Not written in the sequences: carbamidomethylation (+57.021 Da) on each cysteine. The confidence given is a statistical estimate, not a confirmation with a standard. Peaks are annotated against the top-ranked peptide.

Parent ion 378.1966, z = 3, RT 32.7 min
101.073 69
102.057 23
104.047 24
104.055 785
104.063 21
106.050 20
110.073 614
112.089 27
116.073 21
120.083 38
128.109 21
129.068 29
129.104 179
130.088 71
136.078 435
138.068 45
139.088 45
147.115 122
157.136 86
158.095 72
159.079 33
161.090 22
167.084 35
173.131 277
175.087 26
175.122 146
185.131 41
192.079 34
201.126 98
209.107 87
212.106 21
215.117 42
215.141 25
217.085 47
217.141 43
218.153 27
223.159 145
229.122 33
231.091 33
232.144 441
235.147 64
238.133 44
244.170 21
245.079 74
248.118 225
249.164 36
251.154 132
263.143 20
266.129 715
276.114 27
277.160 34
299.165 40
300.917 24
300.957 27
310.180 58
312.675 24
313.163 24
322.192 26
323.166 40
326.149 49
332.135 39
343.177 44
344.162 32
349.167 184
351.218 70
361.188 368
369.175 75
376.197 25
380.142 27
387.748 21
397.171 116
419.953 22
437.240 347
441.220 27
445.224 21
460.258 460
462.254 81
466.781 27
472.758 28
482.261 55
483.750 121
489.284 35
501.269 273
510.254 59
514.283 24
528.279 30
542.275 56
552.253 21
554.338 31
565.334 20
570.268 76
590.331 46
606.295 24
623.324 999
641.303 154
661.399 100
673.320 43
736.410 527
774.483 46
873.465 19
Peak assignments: {"101.073": "internal GA-CO", "102.057": "imm. E", "104.055": "imm. M", "110.073": "imm. H", "112.089": "imm. R-NH3", "129.068": "internal GA", "136.078": "imm. Y", "158.095": "y1-NH3", "175.122": "y1", "201.126": "internal VE-CO", "209.107": "internal AH", "215.117": "y2-NH3", "223.159": "internal HI-CO", "229.122": "internal VE", "232.144": "y2", "235.147": "internal YV-CO", "249.164": "internal IY-CO", "251.154": "internal HI", "263.143": "internal YV", "266.129": "internal GAH", "277.160": "internal IY", "322.192": "internal AHI", "343.177": "y3-H2O", "344.162": "y3-NH3", "361.188": "y3", "369.175": "a4", "397.171": "b4", "437.240": "y7++", "460.258": "y4", "472.758": "y8++", "482.261": "a5", "501.269": "y9++", "510.254": "b5", "606.295": "y5-NH3", "623.324": "y5", "673.320": "b6", "736.410": "y6", "873.465": "y7"}
Peptide candidates:
1. MGAHIYVEGR: 99%
Chemical formula: C49H77N15O14S
Monoisotopic mass: 1131.5495 Da
Precursor error: +16.3 ppm
Bonds covered: 9 of 9
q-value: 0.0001
From protein: UDP-N-acetylglucosamine 1-carboxyvinyltransferase (murAB, A0A1D2LBL5)
Protein positions: 344-353
Taxon: Brochothrix thermosphacta
Precursor neutral mass: 1131.568 Da

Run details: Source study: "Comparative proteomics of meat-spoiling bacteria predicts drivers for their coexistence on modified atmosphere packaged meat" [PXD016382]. Sample details: material: bacterial cells; medium: meat simulation medium; time: exponential growth phase. Protease: trypsin. MS/MS on Q Exactive HF-X, fragmentation by HCD.